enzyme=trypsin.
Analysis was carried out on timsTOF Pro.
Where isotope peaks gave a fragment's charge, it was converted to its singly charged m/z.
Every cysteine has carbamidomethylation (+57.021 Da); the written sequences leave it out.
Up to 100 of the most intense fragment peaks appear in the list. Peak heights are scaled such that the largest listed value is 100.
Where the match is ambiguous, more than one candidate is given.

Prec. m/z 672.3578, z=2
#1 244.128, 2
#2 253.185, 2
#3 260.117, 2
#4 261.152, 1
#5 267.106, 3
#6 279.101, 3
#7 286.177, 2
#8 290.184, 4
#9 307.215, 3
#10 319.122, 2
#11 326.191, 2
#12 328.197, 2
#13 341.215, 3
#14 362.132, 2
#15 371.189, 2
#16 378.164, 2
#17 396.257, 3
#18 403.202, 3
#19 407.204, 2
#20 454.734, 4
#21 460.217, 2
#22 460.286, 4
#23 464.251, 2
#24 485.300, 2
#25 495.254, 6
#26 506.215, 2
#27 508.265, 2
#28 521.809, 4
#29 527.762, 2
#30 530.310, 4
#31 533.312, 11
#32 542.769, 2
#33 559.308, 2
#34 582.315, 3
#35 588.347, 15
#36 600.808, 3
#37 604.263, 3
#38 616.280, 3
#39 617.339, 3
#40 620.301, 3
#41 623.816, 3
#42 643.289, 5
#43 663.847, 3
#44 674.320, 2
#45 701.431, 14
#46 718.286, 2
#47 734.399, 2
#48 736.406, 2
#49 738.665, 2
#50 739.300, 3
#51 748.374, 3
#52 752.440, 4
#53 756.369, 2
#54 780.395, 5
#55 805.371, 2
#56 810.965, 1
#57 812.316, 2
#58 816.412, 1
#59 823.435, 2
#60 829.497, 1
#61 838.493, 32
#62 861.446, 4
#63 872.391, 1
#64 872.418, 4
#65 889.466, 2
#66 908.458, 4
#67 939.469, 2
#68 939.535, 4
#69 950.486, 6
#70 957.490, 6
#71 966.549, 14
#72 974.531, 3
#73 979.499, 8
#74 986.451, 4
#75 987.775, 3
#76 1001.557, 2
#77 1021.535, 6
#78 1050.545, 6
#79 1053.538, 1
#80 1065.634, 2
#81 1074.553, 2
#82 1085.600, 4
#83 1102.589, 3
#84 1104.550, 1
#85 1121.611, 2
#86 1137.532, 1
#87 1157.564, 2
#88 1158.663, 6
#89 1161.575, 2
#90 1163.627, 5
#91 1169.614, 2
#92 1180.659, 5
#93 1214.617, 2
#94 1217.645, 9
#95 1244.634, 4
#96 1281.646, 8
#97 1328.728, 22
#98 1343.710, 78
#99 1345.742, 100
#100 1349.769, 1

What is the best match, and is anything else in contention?
YDVQHLQTALR
How sure: 0.99

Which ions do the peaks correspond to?
279.101 (b2) | 286.177 (int. TAL) | 378.164 (b3) | 460.286 (y4) | 506.215 (b4) | 533.312 (y9++) | 582.315 (y10-NH3++) | 588.347 (y5) | 643.289 (b5) | 663.847 (precursor-NH3++) | 701.431 (y6) | 756.369 (b6) | 838.493 (y7) | 966.549 (y8) | 1065.634 (y9) | 1163.627 (y10-NH3) | 1169.614 (b10) | 1180.659 (y10) | 1343.710 (precursor)

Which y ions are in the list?
y4, y5, y6, y7, y8, y9 and y10.

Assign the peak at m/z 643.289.
m/z 643.289: b5, the first 5 residues (YDVQH), charge 1+.

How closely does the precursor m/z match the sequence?
Error in ppm: +1.3 (calculated m/z 672.3570).